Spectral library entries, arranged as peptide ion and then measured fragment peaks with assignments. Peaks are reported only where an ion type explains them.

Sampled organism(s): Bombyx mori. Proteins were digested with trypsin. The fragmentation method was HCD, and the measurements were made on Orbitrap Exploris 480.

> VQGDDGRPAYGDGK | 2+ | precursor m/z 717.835
186.124|8 [y2-H2O] 187.108|3 [y2-NH3] 200.139|3 [a2] 204.135|59 [y2] 211.108|22 [b2-NH3] 228.135|41 [b2]
285.156|6 [b3] 319.161|6 [y3] 376.184|15 [y4] 400.187|4 [b4] 460.730|7 [y9^2+] 515.212|3 [b5]
518.247|10 [y10^2+] 539.246|8 [y5] 575.761|3 [y11^2+] 604.274|17 [y12^2+] 659.296|21 [y13-H2O^2+] 659.791|48 [y13-NH3^2+]
668.304|37 [y13^2+] 689.323|7 [y7-H2O] 707.339|15 [y7] 708.825|6 [prec-H2O^2+] 709.325|7 [prec-NH3^2+] 728.331|13 [b7]
896.426|5 [b9] 903.427|3 [y9-NH3] 920.457|28 [y9] 1031.492|5 [a10] 1035.488|17 [y10] 1059.493|4 [b10]
1060.495|4 [b10 isotope] 1150.509|9 [y11] 1189.518|11 [y12-H2O] 1207.537|100 [y12] 1231.539|37 [b12] 1288.549|5 [b13]
1318.566|8 [y13-NH3] 1335.607|7 [y13]
Est. probability: 99%